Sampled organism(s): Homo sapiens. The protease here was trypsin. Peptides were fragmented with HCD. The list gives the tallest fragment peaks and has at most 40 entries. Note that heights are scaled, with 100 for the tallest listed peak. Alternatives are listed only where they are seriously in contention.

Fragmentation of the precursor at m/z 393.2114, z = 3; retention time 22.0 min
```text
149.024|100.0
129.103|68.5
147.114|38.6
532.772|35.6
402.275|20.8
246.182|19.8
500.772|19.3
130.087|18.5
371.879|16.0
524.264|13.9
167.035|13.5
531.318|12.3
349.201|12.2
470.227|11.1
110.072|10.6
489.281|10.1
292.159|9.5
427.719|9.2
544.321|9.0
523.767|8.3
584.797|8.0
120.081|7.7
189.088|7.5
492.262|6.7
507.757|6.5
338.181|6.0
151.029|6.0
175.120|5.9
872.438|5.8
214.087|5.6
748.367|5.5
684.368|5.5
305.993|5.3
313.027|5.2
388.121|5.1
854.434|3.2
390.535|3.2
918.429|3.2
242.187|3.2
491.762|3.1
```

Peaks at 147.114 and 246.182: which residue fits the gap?
The peaks are 99.068 apart, matching valine (V) with residue mass 99.068.

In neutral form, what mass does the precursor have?
1176.612 Da [(m/z − 1.00728) × 3].

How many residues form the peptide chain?
The peptide is 10 residues long.

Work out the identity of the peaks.
m/z 147.114: y1
m/z 246.182: y2
m/z 402.275: y4
m/z 531.318: y5
m/z 532.772: y9++
m/z 242.187: b2
m/z 129.103: y1-H2O
m/z 130.087: y1-NH3
m/z 872.438: y8-CH4SO
m/z 918.429: y8-H2O
m/z 500.772: y9-CH4SO++
m/z 523.767: y9-H2O++
m/z 524.264: y9-NH3++
m/z 371.879: prec-CH4SO+++

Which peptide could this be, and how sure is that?
LKEEM[+15.9949]EGVVK
Conf.: very strong

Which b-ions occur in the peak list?
b2.

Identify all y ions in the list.
y1, y2, y4, y5 and y9.

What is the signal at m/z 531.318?
Peak at m/z 531.318, assigned y5: the last 5 residues (EGVVK), charge 1+.

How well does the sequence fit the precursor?
Referenced to the computed m/z of 393.2093, the error is +5.4 ppm.